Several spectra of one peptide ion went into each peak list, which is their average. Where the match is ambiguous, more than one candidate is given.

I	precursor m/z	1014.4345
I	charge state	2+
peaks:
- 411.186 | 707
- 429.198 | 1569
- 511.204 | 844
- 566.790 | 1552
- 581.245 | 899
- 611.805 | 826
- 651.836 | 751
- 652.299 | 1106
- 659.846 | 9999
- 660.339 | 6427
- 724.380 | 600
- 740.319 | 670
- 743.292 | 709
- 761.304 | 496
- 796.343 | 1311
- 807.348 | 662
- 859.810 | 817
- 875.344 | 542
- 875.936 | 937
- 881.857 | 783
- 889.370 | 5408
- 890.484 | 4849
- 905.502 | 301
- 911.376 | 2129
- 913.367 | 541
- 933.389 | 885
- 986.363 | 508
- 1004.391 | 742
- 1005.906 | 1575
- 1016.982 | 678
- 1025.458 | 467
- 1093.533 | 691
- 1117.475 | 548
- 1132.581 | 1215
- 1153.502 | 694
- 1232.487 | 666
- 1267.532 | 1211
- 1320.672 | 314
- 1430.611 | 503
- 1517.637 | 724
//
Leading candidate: YSPYSYNEIDGSAYNER
Estimated confidence: firm
Modified residues: none
Formula: C89H122N22O33
Theoretical neutral mass: 2026.8545 Da
Share of listed intensity explained: 35%
Bonds covered: 9 of 16
Order not shown by the fragments: Y1-S2, P3-Y4, G11-S12, A13-R17
Annotation:
511.204 b4
652.299 y5
743.292 b6-H2O
761.304 b6
796.343 y7
875.344 b7
889.370 y15++
911.376 y8
986.363 b8-H2O
1004.391 b8
1005.906 p-NH3++
1117.475 b9
1153.502 y10
1232.487 b10
1267.532 y11
1430.611 y12
1517.637 y13

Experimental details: Source organism: Zea mays. Fragmentation used: CID.